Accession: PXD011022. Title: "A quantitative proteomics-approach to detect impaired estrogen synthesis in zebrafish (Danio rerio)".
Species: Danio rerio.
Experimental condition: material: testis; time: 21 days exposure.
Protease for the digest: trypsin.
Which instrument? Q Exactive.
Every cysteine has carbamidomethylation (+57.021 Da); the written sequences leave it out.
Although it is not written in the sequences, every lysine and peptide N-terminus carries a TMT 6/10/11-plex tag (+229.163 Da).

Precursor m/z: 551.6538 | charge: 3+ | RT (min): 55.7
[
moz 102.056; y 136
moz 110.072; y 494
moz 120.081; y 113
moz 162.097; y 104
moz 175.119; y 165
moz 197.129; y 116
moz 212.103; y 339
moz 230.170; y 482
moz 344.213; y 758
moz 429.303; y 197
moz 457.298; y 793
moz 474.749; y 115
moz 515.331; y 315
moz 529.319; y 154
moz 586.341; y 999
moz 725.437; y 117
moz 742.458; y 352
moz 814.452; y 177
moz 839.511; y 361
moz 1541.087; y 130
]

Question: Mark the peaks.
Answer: 175.12 = y1 +R, 515.33 = y4 +QIV, 742.46 = y6 +NI, 839.51 = y7 +P, 344.21 = b1 +N, 457.30 = b2 +L, 586.34 = b3 +E, 814.45 = b5 +ID, 725.44 = y6-NH3, 429.30 = a2, 212.10 = int PN, 102.06 = immonium E, 230.17 = whole tag

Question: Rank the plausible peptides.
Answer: NLEIDPNIQIVR
P(correct): 0.99